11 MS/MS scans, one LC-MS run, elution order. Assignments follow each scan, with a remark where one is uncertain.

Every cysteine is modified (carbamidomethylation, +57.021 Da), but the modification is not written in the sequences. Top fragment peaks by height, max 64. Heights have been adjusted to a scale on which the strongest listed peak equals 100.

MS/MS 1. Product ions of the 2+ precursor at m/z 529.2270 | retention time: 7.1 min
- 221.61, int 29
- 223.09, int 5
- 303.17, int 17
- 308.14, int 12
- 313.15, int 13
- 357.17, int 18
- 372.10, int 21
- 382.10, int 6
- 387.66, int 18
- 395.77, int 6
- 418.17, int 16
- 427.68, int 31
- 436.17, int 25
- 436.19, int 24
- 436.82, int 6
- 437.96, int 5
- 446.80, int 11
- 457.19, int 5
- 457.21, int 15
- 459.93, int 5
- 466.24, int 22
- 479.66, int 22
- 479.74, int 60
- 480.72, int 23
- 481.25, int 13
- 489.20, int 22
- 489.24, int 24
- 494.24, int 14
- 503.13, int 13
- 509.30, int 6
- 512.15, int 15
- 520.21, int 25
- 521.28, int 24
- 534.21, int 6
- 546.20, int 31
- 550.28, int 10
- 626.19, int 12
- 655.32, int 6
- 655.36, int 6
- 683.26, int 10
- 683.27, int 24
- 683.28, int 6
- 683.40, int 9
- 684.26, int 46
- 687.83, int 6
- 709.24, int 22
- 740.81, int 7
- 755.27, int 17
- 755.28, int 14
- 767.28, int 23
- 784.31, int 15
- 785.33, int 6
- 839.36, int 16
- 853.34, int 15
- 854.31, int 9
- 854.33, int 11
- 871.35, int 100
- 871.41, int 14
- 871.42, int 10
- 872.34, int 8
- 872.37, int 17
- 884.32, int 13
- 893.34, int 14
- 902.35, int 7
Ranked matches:
1. SVSTHY(ph)QR (near certain, 99%)
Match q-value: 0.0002
Assigned peaks:
y6	871.35
y3	546.20
y6 2+	436.17
parent-H2O 2+	520.21
y4	683.27
y5-NH3	767.28
b4-H2O	357.17
y2	303.17
y5	784.31
y6-H2O	853.34
b5-H2O	494.24
b6	755.28
y6-NH3	854.31

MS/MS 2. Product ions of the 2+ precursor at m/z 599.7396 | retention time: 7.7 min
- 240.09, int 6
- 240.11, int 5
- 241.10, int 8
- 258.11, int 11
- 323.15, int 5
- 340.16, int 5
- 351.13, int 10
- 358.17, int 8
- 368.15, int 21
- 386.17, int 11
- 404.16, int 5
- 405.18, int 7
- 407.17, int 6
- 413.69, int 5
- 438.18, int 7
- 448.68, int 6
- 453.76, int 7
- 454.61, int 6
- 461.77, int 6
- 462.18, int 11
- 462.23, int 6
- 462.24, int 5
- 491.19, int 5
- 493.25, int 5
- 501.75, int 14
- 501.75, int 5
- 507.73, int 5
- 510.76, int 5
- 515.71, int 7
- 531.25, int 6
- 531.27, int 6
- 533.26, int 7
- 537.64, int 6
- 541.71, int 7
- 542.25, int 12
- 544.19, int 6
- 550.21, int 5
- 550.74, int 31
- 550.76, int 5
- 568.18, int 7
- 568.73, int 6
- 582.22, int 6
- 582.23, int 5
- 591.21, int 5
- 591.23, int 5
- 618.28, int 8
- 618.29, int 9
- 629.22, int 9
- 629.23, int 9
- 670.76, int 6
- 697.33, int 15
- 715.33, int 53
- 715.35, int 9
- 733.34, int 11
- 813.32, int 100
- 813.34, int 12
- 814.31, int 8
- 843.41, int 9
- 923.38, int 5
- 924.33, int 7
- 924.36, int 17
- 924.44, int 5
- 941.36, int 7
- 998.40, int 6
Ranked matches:
1. EQQPSS(ph)ASER (very likely, 85%)
2. EQQPSSAS(ph)ER (long shot, 10%)
These differ only in where the modification sits.
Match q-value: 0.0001
Assigned peaks (best match):
y7	813.32
y7-H3PO4	715.33
b3-H2O	368.15
b2	258.11
y8-H2O 2+	462.18
b3	386.17
y5	629.23
y8-H3PO4	843.41
a3	358.17
y6-H3PO4	618.28
y8-NH3	924.33
y8	941.36
y4	462.23
y5-H3PO4	531.25
b2-H2O	240.09
parent-NH3 2+	591.23
parent-H3PO4 2+	550.76
y8-H2O	923.38

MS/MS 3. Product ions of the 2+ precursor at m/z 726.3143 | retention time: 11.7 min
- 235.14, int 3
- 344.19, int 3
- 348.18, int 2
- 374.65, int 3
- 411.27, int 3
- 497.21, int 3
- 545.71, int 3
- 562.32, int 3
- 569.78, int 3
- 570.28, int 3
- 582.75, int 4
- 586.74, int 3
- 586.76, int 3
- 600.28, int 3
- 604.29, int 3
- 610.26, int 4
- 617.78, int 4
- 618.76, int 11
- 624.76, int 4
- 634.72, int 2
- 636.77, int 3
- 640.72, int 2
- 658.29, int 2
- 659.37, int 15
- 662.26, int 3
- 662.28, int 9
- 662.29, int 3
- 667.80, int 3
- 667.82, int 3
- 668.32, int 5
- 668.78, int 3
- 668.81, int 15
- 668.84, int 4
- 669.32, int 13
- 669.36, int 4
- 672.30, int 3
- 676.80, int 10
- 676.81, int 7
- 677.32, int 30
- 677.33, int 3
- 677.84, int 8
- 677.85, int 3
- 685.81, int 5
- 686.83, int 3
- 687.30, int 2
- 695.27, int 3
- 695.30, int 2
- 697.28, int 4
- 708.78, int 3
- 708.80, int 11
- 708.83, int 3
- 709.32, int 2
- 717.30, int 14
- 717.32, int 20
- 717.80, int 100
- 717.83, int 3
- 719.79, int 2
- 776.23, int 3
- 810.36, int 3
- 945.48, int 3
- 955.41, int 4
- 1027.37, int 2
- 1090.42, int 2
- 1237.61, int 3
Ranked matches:
1. KIGS(ph)T(ph)ENISNTK (toss-up, 60%)
2. KIGS(ph)TENIS(ph)NTK (long shot, 15%)
3. KIGST(ph)ENIS(ph)NTK (long shot, 5%)
4. something else (long shot, 20%)
These differ only in where the modification sits.
Assigned peaks (best match):
parent-NH3 2+	717.80
parent-H3PO4 2+	677.32
parent-H2O 2+	717.30
y3-H2O	344.19
y11 2+	662.26
y5	562.32
b9 2+	545.71
b9	1090.42

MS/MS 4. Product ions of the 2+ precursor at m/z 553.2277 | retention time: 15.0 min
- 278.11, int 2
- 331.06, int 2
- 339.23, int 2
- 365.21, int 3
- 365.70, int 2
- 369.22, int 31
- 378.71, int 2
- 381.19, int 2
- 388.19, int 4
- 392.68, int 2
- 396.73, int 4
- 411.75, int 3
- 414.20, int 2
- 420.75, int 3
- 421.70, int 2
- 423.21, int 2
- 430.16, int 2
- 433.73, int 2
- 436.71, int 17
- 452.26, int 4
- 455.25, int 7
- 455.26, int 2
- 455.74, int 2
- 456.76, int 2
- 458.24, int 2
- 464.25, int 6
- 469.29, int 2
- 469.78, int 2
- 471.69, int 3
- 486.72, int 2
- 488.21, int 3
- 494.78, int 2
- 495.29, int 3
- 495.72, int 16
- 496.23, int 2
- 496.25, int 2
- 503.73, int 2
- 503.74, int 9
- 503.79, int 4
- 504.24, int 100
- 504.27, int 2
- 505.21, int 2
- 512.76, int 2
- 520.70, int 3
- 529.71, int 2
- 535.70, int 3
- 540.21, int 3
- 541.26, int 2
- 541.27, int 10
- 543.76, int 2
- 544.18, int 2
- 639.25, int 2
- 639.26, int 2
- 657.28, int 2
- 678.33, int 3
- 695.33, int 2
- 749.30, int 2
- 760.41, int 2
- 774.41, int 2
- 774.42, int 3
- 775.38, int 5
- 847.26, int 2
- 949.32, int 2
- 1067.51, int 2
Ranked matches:
1. YS(ph)PKT(ph)PPR (very likely, 95%)
Assigned peaks:
parent-H3PO4 2+	504.24
y3	369.22
y6	775.38
y6 2+	388.19
y4-H3PO4	452.26
y5	678.33
y7 2+	471.69
b4-H3PO4	458.24
b5-H3PO4	639.25
b2	331.06

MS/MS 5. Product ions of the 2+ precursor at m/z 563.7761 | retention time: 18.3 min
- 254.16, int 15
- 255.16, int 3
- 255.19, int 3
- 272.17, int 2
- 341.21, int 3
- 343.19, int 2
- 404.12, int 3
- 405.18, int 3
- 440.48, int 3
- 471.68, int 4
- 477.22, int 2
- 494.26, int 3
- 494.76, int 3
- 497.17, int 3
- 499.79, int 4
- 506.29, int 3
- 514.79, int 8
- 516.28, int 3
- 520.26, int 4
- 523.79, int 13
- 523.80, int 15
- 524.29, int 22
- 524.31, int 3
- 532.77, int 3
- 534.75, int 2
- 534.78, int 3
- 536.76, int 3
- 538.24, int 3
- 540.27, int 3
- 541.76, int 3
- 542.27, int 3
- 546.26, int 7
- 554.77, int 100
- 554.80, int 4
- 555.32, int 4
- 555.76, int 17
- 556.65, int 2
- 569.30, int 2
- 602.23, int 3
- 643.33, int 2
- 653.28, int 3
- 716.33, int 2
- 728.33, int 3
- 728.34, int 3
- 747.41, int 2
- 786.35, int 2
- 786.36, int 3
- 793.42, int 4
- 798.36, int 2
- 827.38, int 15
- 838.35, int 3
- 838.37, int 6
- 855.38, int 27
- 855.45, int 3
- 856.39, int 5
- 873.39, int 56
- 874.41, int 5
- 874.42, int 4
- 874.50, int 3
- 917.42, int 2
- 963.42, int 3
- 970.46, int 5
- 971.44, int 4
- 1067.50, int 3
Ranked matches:
1. RPSTY(ph)GIPR (likely, 75%)
2. something else (long shot, 25%)
Assigned peaks:
parent-H2O 2+	554.77
y7	873.39
b7	855.38
a7	827.38
b2	254.16
parent-H3PO4 2+	514.79
y8	970.46
b7-NH3	838.35
y2	272.17
y6	786.35

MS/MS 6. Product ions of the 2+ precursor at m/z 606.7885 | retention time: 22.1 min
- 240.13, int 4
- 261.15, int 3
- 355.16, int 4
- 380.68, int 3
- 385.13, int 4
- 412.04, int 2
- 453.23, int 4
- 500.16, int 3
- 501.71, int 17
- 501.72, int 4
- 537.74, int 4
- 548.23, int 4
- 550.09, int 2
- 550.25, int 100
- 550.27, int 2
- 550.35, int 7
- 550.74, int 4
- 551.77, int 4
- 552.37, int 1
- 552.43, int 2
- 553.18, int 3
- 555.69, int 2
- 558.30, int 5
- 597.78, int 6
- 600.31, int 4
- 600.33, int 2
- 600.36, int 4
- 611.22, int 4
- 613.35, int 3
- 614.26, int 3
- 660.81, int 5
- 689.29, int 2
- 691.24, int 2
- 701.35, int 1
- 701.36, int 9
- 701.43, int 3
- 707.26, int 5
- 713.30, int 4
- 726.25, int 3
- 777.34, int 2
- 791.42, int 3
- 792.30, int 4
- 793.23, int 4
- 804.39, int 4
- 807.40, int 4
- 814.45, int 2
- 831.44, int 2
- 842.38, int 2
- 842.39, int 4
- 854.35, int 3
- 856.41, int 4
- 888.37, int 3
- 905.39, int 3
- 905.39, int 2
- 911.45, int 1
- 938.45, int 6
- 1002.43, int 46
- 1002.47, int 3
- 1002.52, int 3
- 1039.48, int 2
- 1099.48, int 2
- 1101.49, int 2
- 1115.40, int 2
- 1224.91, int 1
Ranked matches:
1. LPPEY(ph)ASTVR (toss-up, 50%)
2. LPPEYAS(ph)TVR (long shot, 25%)
3. LPPEYAST(ph)VR (long shot, 10%)
4. something else (long shot, 15%)
These differ only in where the modification sits.
Assigned peaks (best match):
y9 2+	550.25
y8	1002.43
parent-H2O 2+	597.78
y8 2+	501.72
y7	905.39
y9	1099.48

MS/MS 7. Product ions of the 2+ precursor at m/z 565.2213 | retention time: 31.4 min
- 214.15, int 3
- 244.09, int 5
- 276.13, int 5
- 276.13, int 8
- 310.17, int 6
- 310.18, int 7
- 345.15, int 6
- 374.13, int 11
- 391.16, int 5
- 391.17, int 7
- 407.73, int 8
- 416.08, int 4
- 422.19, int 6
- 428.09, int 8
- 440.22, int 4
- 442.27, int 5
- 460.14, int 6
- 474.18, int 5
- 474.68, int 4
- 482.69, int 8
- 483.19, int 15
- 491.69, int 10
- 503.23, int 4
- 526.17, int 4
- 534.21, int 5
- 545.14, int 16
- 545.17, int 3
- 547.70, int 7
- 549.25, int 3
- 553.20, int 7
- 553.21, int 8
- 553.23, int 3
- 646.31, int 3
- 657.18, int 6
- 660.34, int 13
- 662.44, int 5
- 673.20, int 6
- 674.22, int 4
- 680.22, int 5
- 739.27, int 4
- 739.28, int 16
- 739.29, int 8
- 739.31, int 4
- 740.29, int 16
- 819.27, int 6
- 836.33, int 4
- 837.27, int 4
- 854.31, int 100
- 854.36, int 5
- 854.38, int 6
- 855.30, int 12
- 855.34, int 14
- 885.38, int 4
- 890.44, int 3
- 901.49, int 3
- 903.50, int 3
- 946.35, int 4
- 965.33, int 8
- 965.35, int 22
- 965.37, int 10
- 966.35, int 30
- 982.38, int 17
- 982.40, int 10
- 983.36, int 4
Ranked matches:
1. FQDWY(ph)YK (very likely, 95%)
2. FQDWYY(ph)K (long shot, 5%)
These differ only in where the modification sits.
Assigned peaks (best match):
y5	854.31
y6-NH3	965.35
y6	982.38
internal DWY(ph)	545.14
y4	739.28
b3-NH3	374.13
y6 2+	491.69
y6-H2O 2+	482.69
b6-H2O	965.33
b2	276.13
y3	553.20
y2	310.17
internal QDWY(ph)	673.20
b3	391.16

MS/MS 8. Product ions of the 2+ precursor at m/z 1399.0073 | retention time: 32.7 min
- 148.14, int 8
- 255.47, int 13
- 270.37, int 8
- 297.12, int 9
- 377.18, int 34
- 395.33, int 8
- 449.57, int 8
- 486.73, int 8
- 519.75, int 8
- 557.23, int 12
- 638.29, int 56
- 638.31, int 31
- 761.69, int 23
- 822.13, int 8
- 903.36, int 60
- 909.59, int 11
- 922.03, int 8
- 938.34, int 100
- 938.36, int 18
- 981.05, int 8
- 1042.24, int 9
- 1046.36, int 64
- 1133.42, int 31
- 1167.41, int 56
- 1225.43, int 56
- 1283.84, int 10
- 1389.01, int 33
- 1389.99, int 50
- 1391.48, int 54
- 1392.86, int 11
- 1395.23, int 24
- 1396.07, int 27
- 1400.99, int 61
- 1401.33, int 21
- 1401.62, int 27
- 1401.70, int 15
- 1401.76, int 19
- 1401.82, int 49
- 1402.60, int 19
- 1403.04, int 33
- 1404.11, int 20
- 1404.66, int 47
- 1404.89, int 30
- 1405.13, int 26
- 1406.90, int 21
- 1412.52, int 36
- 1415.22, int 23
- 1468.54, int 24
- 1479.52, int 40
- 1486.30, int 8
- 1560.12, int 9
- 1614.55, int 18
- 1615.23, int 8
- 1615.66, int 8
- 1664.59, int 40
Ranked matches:
1. GAYGGGYGGYDDYNGYNDGY(ph)GFGSDR (toss-up, 60%)
2. something else (toss-up, 40%)
Assigned peaks:
y8	938.34
b10	903.36
y6	638.29
y10	1167.41
parent-H2O 2+	1389.99
y14	1664.59
y3	377.18
b12	1133.42

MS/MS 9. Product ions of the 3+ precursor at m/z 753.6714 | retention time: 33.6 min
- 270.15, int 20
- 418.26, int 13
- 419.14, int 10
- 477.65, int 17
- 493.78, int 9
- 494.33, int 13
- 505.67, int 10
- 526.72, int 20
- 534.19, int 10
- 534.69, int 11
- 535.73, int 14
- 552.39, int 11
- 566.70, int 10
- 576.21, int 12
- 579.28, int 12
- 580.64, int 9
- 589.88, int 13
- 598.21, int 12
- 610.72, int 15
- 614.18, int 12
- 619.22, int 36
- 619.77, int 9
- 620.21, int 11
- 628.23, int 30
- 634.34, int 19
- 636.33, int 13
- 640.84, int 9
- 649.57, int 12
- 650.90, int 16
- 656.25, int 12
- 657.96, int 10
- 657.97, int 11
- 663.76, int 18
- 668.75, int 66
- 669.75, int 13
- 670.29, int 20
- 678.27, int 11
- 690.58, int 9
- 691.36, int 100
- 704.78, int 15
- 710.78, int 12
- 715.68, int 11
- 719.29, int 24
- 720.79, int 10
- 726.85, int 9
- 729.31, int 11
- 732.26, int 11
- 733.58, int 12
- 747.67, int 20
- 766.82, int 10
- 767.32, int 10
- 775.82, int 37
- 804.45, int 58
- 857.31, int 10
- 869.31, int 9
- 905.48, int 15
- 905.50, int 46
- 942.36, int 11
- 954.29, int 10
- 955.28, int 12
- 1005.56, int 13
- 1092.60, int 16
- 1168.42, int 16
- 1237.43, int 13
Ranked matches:
1. S(ph)SSHDSGTDITSVTLGDTTAVK (long shot, 25%)
2. SSSHDS(ph)GTDITSVTLGDTTAVK (long shot, 25%)
3. SSS(ph)HDSGTDITSVTLGDTTAVK (long shot, 20%)
4. SS(ph)SHDSGTDITSVTLGDTTAVK (long shot, 20%)
5. something else (long shot, 10%)
These differ only in where the modification sits.
Assigned peaks (best match):
y7	691.36
b13-H2O 2+	668.75
y8	804.45
y9	905.50
b15-H2O 2+	775.82
b12-H2O 2+	619.22
b12 2+	628.23
b14-H2O 2+	719.29
parent-H2O 3+	747.67
y6	634.34
b9 2+	477.65
b11	1168.42
b11-H3PO4 2+	535.73
b12-H2O	1237.43
y4	418.26
b10 2+ 13C	534.69
b9	954.29
b10 2+	534.19
y10-H2O 2+	493.78

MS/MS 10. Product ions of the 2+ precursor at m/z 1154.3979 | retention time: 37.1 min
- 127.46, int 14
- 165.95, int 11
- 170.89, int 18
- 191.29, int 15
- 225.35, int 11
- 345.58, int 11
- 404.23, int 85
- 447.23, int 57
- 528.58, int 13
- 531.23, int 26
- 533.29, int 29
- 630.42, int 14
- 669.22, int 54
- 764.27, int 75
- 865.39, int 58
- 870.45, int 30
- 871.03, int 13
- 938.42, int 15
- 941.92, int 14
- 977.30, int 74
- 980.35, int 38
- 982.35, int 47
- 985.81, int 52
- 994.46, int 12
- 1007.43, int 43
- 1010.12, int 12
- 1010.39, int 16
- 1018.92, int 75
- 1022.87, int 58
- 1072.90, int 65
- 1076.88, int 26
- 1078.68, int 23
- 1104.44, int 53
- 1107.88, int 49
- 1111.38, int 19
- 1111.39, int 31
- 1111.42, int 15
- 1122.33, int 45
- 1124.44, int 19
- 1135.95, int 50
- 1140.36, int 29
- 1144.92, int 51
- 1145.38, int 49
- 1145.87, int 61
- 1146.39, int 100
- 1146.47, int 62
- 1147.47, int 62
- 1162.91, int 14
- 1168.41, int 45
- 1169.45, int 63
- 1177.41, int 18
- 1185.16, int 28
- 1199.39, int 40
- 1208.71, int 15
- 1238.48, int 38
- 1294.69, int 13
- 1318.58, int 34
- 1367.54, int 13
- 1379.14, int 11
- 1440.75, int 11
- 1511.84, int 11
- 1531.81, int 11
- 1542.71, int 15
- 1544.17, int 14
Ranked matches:
1. SMGYDDLDY(ph)GMMSDY(ph)GTAR (toss-up, 55%)
2. something else (toss-up, 45%)
Assigned peaks:
parent-NH3 2+	1145.87
b6	669.22
parent-H2O 2+	1145.38
y10	1168.41
b9-H2O	1122.33
y8	980.35
y9	1111.39
b9	1140.36

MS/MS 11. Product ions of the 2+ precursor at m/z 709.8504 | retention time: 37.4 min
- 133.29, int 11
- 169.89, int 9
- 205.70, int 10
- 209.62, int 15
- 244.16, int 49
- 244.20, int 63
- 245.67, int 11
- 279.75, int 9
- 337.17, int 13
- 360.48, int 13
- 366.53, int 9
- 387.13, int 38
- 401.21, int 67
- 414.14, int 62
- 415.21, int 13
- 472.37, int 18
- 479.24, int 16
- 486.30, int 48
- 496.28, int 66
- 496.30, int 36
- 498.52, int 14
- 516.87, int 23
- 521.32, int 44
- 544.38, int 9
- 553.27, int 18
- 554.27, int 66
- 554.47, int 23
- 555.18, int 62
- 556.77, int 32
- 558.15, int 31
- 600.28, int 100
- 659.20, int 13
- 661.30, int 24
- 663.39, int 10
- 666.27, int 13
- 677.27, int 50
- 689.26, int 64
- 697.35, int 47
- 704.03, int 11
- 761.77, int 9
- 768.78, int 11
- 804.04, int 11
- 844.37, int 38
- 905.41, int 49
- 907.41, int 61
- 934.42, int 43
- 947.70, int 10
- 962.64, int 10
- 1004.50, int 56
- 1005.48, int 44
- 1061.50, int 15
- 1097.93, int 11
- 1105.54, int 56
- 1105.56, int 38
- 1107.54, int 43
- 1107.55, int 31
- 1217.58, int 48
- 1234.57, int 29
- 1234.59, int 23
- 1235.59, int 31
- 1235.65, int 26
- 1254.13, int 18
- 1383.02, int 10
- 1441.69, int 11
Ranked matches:
1. AIETVYAAY(ph)LPK (very likely, 90%)
2. AIETVY(ph)AAYLPK (long shot, 10%)
These differ only in where the modification sits.
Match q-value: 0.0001
Assigned peaks (best match):
y4	600.28
b5-H2O	496.28
y8	1004.50
y9	1105.54
y2	244.16
y7	905.41
y10 13C	1235.59
y10	1234.57
y9 2+	553.27
b4	415.21

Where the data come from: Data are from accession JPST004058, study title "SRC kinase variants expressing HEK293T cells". The sample under study is from Homo sapiens. Sample details: strain: HEK293T; material: cell lysate; extract: TiO2 phosphopeptide enrichment. The protease here was trypsin.